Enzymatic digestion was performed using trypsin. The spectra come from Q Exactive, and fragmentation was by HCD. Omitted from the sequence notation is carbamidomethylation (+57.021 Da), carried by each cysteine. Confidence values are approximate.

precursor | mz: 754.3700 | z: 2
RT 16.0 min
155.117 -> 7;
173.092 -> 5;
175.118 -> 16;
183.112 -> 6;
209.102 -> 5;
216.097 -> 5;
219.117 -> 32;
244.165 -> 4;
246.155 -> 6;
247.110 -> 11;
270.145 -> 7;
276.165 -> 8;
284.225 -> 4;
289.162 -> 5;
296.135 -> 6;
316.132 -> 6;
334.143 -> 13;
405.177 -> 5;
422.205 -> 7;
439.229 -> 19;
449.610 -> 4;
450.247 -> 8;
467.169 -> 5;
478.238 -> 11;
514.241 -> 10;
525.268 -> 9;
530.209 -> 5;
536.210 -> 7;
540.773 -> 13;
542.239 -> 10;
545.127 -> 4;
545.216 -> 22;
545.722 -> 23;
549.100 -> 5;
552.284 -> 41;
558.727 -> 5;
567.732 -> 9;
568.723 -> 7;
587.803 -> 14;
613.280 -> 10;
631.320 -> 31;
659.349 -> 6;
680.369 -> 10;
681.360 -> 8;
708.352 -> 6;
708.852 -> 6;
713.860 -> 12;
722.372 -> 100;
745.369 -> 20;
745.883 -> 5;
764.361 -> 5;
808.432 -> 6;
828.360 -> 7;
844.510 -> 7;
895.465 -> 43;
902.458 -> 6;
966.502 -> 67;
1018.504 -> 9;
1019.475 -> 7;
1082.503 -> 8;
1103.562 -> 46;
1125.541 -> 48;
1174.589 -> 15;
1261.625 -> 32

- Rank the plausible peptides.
  M(ox)VSAHASQQIYTR
Assignment confidence: 0.99

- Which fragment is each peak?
  y1: 175.118
y2: 276.165
y3: 439.229
y5: 680.369
y6: 808.432
y7: 895.465
y8: 966.502
y9: 1103.562
y9++: 552.284
y10: 1174.589
y10++: 587.803
y11: 1261.625
y11++: 631.320
b2: 247.110
b3: 334.143
b4: 405.177
b5: 542.239
b6: 613.280
b8: 828.360
y3-NH3: 422.205
b2-CH4SO: 183.112
b3-CH4SO: 270.145
b3-H2O: 316.132
b5-CH4SO: 478.238
a2: 219.117
a5: 514.241
prec-CH4SO++: 722.372
prec-H2O++: 745.369
int(AH): 209.102
int(SQ): 216.097
int(SAH): 296.135

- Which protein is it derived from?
  40S ribosomal protein S25 (LOC104212185, A0A1U7UZX1, Nicotiana sylvestris), residues 91 to 103; it is shared, with other genes numbering 1.

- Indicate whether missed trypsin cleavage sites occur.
  Count: 0.